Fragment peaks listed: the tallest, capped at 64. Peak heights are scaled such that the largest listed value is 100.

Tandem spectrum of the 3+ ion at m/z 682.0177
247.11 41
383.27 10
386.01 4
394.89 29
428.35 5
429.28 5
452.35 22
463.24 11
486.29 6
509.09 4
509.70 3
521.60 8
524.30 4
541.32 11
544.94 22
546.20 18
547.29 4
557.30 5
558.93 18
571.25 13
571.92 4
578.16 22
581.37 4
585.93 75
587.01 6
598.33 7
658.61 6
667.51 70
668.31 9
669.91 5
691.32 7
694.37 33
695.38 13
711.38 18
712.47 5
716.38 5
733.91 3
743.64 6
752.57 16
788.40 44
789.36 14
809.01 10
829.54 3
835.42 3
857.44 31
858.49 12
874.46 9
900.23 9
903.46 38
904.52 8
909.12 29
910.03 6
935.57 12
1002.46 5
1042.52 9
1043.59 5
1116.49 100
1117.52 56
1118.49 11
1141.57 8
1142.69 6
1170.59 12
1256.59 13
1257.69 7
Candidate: (cam)-GIAELGIYPAVDPLDSNSR - 55%
Ions assigned: 394.89 y7(2+), 428.35 b4, 452.35 y8(2+), 463.24 y4, 486.29 b9(2+), 521.60 b10(2+), 541.32 b5, 571.25 b11(2+), 578.16 y5, 585.93 y11(2+), 598.33 b6, 667.51 y12(2+), 691.32 y6, 711.38 b7, 712.47 b7+i, 733.91 b14(2+), 752.57 y14(2+), 788.40 y7, 789.36 y7+i, 809.01 y15(2+), 874.46 b8, 903.46 y8, 904.52 y8+i, 909.12 y17(2+), 935.57 b18(2+), 1002.46 y9, 1042.52 b10, 1043.59 b10+i, 1141.57 b11, 1142.69 b11+i, 1170.59 y11, 1256.59 b12, 1257.69 b12+i

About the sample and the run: Sampled organism(s): Magallana gigas. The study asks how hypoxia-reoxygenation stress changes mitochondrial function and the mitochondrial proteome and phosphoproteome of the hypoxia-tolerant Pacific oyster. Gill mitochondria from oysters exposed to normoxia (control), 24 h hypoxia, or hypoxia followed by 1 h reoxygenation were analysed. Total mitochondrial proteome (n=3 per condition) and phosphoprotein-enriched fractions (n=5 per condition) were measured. The protein sample was treated with trypsin for digestion. Fragmentation | CID. Expect fragment mass errors of up to 0.5 m/z.